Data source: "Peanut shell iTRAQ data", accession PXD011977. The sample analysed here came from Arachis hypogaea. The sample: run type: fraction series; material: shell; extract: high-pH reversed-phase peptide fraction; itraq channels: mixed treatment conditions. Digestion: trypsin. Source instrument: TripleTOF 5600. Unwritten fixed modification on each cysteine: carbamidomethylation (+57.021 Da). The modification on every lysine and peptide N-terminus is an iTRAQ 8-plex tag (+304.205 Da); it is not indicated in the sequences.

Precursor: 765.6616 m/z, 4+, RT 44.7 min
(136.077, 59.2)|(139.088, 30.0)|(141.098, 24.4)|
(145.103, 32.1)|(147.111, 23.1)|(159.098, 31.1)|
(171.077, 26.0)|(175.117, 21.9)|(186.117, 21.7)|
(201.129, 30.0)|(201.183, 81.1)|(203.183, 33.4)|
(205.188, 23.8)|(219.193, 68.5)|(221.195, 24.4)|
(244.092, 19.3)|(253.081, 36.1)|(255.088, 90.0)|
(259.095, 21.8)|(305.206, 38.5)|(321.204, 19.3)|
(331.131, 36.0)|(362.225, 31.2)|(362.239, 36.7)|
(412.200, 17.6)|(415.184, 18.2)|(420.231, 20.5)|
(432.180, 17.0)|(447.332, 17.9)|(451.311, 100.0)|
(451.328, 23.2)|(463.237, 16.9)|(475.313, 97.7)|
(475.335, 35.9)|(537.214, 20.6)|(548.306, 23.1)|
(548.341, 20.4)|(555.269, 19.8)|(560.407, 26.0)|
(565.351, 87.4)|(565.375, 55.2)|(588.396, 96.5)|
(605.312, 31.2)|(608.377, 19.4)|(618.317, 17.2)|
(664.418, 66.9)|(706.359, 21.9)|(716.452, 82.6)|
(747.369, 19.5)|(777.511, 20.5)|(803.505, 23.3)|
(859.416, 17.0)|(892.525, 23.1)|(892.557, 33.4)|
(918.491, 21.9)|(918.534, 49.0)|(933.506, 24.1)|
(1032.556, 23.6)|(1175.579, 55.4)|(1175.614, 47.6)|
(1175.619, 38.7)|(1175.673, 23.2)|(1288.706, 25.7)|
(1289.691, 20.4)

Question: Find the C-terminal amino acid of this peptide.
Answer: Lysine (K).

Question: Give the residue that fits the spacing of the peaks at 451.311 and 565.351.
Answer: Subtraction gives 114.040, which matches the residue mass of asparagine (N) (114.043).

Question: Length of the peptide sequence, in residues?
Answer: Number of residues: 23.

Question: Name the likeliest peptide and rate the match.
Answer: GLLQSDQELFSTSGADTIDIVNK
ID confidence: 0.99
Close rivals: none close

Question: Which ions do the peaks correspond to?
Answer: 451.311 y1, 475.313 b2, 588.396 b3, 565.351 y2, 716.452 b4, 664.418 y3, 918.534 b6, 1175.619 b8, 362.239 b1, 560.407 a3, 1288.706 b9, 803.505 b5, 892.525 y5, 777.511 y4, 548.341 y2-NH3, 244.092 internal GAD

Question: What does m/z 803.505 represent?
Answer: Ion b5 is the peak at m/z 803.505: the first 5 residues (GLLQS), charge 1+.